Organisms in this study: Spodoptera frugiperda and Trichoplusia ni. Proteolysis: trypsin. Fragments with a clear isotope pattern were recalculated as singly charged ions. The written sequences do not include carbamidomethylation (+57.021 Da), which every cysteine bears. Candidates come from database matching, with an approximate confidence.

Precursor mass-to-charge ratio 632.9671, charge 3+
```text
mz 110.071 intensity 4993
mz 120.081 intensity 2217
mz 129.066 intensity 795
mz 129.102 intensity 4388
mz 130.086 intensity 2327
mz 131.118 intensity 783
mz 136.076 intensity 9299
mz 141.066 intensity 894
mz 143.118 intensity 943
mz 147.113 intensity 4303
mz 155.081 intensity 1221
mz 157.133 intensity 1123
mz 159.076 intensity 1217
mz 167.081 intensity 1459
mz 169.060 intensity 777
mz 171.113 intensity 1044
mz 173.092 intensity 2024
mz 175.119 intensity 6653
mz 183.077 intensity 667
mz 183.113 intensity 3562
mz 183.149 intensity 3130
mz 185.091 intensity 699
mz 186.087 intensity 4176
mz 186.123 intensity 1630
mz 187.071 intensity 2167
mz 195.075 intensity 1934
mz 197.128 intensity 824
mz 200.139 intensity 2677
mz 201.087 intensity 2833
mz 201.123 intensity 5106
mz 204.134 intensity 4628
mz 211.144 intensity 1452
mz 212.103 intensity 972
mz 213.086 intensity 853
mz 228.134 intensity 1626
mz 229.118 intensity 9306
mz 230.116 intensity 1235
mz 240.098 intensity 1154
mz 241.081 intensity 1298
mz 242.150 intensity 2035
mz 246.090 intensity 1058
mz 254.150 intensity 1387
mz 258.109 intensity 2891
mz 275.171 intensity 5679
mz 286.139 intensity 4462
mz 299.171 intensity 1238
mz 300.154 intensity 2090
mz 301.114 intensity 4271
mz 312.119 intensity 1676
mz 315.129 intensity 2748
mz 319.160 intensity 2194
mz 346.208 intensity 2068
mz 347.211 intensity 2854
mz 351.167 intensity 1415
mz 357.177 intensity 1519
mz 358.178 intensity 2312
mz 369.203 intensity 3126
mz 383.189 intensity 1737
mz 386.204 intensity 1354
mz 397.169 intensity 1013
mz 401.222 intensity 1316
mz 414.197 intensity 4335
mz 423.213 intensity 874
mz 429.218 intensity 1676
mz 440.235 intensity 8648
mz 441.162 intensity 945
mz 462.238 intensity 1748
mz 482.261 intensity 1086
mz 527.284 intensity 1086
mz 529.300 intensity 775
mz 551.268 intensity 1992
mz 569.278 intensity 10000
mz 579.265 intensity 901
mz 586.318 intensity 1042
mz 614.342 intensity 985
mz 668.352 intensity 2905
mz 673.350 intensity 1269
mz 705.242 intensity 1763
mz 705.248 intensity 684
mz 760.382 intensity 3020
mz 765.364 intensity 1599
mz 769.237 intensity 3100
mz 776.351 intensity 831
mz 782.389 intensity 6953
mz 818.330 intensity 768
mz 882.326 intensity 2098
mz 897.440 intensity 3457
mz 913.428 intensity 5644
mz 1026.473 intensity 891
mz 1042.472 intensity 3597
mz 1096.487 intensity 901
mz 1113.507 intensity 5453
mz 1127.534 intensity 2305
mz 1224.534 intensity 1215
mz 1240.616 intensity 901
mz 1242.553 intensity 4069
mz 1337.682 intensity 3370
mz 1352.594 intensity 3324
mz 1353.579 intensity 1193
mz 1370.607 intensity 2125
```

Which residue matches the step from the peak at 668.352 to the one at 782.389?
Observed 114.037, residue mass 114.043, matched to asparagine (N).

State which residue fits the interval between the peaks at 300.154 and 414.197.
Measured gap 114.043 versus residue mass 114.043: a match to asparagine (N).

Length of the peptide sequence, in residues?
Its length is 17 residues.

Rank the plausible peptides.
IDANIQEAEMNVEAGHR, probability 99%

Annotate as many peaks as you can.
| m/z | ion |
|---|---|
| 110.071 | immonium H |
| 129.066 | internal AG |
| 159.076 | internal DA-CO |
| 173.092 | internal EA-CO |
| 175.119 | y1 |
| 183.077 | internal EA-H2O |
| 186.087 | internal AN |
| 187.071 | internal DA |
| 200.139 | internal NI-CO |
| 201.087 | internal EA |
| 201.123 | a2 |
| 228.134 | internal NI |
| 229.118 | b2 |
| 240.098 | internal QE-H2O |
| 242.150 | internal IQ |
| 246.090 | internal MN |
| 258.109 | internal QE |
| 299.171 | internal ANI |
| 300.154 | b3 |
| 301.114 | internal DAN |
| 357.177 | internal VEAG |
| 383.189 | y7-NH3++ |
| 386.204 | a4 |
| 397.169 | b4-NH3 |
| 414.197 | b4 |
| 423.213 | y4-NH3 |
| 440.235 | y4 |
| 527.284 | b5 |
| 551.268 | y5-H2O |
| 569.278 | y5 |
| 668.352 | y6 |
| 765.364 | y7-NH3 |
| 782.389 | y7 |
| 913.428 | y8 |
| 1042.472 | y9 |
| 1096.487 | y10-NH3 |
| 1113.507 | y10 |
| 1224.534 | y11-H2O |
| 1242.553 | y11 |
| 1352.594 | y12-H2O |
| 1353.579 | y12-NH3 |
| 1370.607 | y12 |

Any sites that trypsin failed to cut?
It has none.

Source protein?
SFRICE_011283 (LOC118281592, A0A2H1VE62, Spodoptera frugiperda), residues 313 to 329; number of other genes with the same peptide: 1.